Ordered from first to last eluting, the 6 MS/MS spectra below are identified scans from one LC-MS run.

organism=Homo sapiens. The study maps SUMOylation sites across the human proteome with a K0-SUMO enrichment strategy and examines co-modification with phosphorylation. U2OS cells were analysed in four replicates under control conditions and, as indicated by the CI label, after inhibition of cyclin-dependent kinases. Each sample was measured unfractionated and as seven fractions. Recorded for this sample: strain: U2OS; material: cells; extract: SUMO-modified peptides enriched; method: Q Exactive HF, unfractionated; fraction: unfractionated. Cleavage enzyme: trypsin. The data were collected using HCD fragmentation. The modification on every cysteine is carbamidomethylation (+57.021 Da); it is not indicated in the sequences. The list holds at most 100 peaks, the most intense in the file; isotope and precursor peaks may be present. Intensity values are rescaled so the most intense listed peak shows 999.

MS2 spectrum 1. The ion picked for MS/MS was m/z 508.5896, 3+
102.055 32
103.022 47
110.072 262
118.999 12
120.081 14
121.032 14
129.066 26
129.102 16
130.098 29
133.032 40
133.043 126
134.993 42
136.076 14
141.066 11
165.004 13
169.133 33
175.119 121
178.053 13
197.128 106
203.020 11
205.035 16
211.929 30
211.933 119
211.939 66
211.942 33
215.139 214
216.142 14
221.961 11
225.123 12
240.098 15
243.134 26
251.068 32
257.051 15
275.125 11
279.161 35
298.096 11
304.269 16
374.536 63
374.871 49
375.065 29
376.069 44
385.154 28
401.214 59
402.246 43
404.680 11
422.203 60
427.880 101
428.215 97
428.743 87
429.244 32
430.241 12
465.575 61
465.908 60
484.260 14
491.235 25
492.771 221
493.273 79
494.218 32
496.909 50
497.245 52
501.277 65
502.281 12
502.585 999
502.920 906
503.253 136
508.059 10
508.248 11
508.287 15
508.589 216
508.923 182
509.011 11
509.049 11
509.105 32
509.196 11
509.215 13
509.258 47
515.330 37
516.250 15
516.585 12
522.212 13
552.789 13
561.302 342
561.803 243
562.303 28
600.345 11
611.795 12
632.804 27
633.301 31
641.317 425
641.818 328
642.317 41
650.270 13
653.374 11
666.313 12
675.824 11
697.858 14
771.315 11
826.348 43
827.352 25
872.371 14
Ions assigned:
mz,ion
102.055,a1
110.072,imm. H
133.043,imm. C(cam)
175.119,y1
215.139,a2
216.142,a2 M+1
225.123,b2-H2O
243.134,b2
279.161,y4++
298.096,int. CH
374.536,y8+++
374.871,y8+++ M+1
385.154,b3-H2O
401.214,y3
427.880,y9+++
428.215,y9+++ M+1
428.743,y6++
429.244,y6++ M+1
465.575,y10+++
465.908,y10+++ M+1
484.260,y7-NH3++
492.771,y7++
493.273,y7++ M+1
502.585,precursor-H2O+++
502.920,precursor-H2O+++ M+1
503.253,precursor-H2O+++ M+2
508.589,precursor+++
508.923,precursor+++ M+1
522.212,b4-H2O
552.789,y8-NH3++
561.302,y8++
561.803,y8++ M+1
562.303,y8++ M+2
632.804,y9-NH3++
633.301,y9-NH3++ M+1
641.317,y9++
641.818,y9++ M+1
642.317,y9++ M+2
650.270,b5-H2O
653.374,y5-NH3
666.313,b10-H2O++
697.858,y10++
Best match: ELCHQWLRPER 99%
Modified residues: only the fixed ones
Mass error: +0.4 ppm
Order taken from the database: W6-L7, P9-E10

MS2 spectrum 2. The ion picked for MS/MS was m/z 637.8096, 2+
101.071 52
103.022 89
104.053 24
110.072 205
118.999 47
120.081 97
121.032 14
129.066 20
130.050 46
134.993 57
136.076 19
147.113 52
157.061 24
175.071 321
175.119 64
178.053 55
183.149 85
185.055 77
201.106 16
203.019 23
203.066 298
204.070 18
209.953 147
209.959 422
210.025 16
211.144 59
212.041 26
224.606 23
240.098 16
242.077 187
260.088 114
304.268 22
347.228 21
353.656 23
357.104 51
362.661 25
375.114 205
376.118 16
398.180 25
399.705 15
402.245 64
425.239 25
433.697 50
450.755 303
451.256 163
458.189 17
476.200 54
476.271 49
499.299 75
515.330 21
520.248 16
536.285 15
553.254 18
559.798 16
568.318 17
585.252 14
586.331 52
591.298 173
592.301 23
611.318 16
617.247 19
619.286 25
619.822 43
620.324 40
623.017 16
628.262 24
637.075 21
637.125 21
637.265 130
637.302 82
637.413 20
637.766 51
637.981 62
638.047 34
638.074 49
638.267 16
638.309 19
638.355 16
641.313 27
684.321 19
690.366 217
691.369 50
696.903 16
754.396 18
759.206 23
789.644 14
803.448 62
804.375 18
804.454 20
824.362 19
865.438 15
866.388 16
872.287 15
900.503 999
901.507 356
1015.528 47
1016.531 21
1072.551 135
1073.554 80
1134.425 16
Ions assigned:
mz,ion
147.113,y1
175.071,a2
183.149,int. PL-CO
185.055,b2-H2O
203.066,b2
204.070,b2 M+1
211.144,int. PL
242.077,b3-H2O
260.088,b3
347.228,y3
357.104,b4-H2O
375.114,b4
376.118,b4 M+1
425.239,int. DPLV
450.755,y8++
451.256,y8++ M+1
476.271,y4
585.252,b6
591.298,y5
592.301,y5 M+1
641.313,int. PLVDES
684.321,b7
690.366,y6
691.369,y6 M+1
803.448,y7
804.454,y7 M+1
900.503,y8
901.507,y8 M+1
1015.528,y9
1016.531,y9 M+1
1072.551,y10
1073.554,y10 M+1
Best match: DSGDPLVDESLK 99%
Modified residues: none
Mass error: +0.7 ppm
Order taken from the database: D1-S2, S10-L11

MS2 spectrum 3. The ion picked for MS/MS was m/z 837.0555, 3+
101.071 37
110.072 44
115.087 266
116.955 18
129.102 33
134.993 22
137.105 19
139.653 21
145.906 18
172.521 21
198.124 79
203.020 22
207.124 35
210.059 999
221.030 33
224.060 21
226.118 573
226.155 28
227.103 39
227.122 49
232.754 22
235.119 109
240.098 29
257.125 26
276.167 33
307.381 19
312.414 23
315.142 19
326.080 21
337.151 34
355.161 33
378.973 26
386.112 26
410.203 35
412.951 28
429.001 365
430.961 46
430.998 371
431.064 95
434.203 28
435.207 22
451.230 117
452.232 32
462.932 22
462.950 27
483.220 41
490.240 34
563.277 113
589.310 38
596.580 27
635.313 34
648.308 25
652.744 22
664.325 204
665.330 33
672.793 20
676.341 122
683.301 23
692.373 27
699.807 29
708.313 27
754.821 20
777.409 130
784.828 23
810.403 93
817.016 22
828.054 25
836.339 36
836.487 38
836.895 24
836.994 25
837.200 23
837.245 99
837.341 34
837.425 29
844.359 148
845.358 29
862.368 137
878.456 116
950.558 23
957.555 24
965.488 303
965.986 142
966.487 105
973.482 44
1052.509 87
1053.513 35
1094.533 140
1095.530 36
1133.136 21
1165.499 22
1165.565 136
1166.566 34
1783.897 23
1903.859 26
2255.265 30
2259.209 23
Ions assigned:
mz,ion
101.071,imm. Q
110.072,imm. H
227.103,b2
276.167,y2
337.151,int. QPE-H2O
355.161,int. QPE
483.220,int. QPEQ
490.240,int. PHSPA
563.277,y5
664.325,y6
665.330,y6 M+1
672.793,b12++
683.301,int. PEQQAE
708.313,b13++
777.409,y7
844.359,b8-H2O
845.358,b8-H2O M+1
862.368,b8
878.456,y8
965.488,y9
966.487,y9 M+1
1094.533,y10
1095.530,y10 M+1
1165.565,y11
1166.566,y11 M+1
Best match: EPHSPADQPEQQAESTLTSAETR 90%
Modified residues: none
Mass error: +3.3 ppm
Order taken from the database: E1-P2, H3-Q8, P9-Q12, S19-E21, T22-R23

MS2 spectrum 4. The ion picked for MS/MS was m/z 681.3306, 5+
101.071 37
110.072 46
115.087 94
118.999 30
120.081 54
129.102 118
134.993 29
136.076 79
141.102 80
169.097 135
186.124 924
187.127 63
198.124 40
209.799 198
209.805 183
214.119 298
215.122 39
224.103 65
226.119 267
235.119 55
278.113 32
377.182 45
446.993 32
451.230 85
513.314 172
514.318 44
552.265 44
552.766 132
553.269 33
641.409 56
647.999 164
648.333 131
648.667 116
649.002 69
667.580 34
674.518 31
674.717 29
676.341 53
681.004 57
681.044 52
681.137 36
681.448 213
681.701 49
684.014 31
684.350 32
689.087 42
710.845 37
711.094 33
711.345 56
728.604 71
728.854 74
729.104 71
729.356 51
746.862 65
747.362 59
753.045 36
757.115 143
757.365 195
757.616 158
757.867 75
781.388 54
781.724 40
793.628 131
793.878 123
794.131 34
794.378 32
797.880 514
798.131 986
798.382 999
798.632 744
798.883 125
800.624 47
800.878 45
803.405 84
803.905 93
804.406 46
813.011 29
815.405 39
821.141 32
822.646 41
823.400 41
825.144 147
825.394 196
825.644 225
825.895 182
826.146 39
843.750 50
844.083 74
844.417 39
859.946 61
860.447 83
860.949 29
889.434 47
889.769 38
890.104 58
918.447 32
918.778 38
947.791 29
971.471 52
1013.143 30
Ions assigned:
mz,ion
110.072,imm. H
120.081,imm. F
136.076,imm. Y
186.124,a2
187.127,a2 M+1
214.119,b2
215.122,b2 M+1
377.182,b3
513.314,y5
514.318,y5 M+1
641.409,y6
684.014,y19+++
684.350,y19+++ M+1
843.750,y24+++
844.083,y24+++ M+1
844.417,y24+++ M+2
889.434,y25+++
889.769,y25+++ M+1
890.104,y25+++ M+2
918.447,y26+++
918.778,y26+++ M+1
Best match: NVYNASSHSTSGFASTFREDNSSNSLKPGLAR isolated at M+1 85%; or anything else 15%
Modified residues: none
Order taken from the database: N1-V2, N4-S6, S9-F13, A14-L26, P28-R32

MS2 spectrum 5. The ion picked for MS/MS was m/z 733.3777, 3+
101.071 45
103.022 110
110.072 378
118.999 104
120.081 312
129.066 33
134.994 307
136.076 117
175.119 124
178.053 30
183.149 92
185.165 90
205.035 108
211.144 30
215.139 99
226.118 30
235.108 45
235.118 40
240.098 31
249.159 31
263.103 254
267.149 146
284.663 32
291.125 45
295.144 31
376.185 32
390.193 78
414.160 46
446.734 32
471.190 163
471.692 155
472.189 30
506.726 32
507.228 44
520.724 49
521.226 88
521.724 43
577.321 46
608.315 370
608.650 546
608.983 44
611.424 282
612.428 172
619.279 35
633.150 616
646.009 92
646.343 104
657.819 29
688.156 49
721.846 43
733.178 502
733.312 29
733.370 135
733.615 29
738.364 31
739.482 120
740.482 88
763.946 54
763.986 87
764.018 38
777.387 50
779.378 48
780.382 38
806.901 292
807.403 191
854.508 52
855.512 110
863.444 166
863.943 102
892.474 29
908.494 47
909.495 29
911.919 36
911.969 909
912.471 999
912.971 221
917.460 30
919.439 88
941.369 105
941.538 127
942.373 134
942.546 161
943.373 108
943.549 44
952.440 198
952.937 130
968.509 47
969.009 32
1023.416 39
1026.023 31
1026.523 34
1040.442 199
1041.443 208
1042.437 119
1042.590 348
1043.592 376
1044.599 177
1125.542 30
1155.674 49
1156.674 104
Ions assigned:
mz,ion
101.071,imm. Q
110.072,imm. H
120.081,imm. F
175.119,y1
235.108,a2
263.103,b2
376.185,b3
608.315,y16+++
608.650,y16+++ M+1
608.983,y16+++ M+2
646.009,y17+++
646.343,y17+++ M+1
657.819,y11++
721.846,y12++
733.370,precursor+++
738.364,y6
806.901,y14++
807.403,y14++ M+1
863.444,y15++
863.943,y15++ M+1
911.969,y16++
912.471,y16++ M+1
912.971,y16++ M+2
968.509,y17++
969.009,y17++ M+1
1026.023,y18++
1026.523,y18++ M+1
Best match: FDIPLGLQGTRFDNHPSQR 99%
Modified residues: none
Mass error: +3.8 ppm
Order taken from the database: G6-L7, G9-D13, N14-Q18

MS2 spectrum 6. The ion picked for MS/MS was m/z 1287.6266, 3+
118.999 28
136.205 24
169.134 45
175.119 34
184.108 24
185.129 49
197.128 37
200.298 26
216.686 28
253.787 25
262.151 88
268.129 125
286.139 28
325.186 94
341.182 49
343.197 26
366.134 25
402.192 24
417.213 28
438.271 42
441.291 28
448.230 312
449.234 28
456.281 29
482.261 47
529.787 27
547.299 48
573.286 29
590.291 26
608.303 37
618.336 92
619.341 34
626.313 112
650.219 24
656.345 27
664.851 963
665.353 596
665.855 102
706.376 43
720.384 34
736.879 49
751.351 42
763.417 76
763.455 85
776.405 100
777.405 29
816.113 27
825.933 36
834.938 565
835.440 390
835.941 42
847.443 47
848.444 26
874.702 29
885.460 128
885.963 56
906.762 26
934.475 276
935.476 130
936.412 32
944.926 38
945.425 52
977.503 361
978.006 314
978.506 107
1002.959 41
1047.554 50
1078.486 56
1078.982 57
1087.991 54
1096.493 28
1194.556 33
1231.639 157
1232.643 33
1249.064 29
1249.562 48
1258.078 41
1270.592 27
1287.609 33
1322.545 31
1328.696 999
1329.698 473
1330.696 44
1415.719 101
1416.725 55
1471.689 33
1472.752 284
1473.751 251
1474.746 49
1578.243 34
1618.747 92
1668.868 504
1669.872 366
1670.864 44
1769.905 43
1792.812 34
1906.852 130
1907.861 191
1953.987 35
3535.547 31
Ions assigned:
mz,ion
169.134,int. PV-CO
175.119,y1
185.129,b2
197.128,int. PV
262.151,y2
268.129,int. PST-H2O
286.139,int. PST
325.186,b4-H2O
341.182,int. PVGS
343.197,b4
438.271,b5-H2O
448.230,y3
449.234,y3 M+1
456.281,b5
482.261,int. PSTPV
547.299,y4
618.336,y5
619.341,y5 M+1
664.851,y13++
665.353,y13++ M+1
665.855,y13++ M+2
706.376,b7
736.879,y15++
776.405,y7
777.405,y7 M+1
825.933,y17-H2O++
834.938,y17++
835.440,y17++ M+1
835.941,y17++ M+2
847.443,y8
848.444,y8 M+1
885.460,y18++
885.963,y18++ M+1
934.475,y9
935.476,y9 M+1
944.926,b18-H2O++
945.425,b18-NH3++
977.503,y20++
978.006,y20++ M+1
978.506,y20++ M+2
1047.554,y10
1087.991,b21-NH3++
1096.493,b21++
1194.556,b23++
1231.639,y12
1232.643,y12 M+1
1258.078,b25-NH3++
1328.696,y13
1329.698,y13 M+1
1330.696,y13 M+2
1415.719,y14
1416.725,y14 M+1
1471.689,b14
1472.752,y15
1473.751,y15 M+1
1474.746,y15 M+2
1618.747,b15
1668.868,y17
1669.872,y17 M+1
1670.864,y17 M+2
1769.905,y18
1792.812,b17
1906.852,b18
1907.861,b18 M+1
1953.987,y20
Best match: ALASIYSPDHTNNSFSSNPSTPVGSPPSLSAGTAVWSR isolated at M+1 90%
Modified residues: none
Order taken from the database: A1-L2, A3-S4, Y6-S7, P8-S14, P19-S20, P22-V23, P27-S28, G32-T33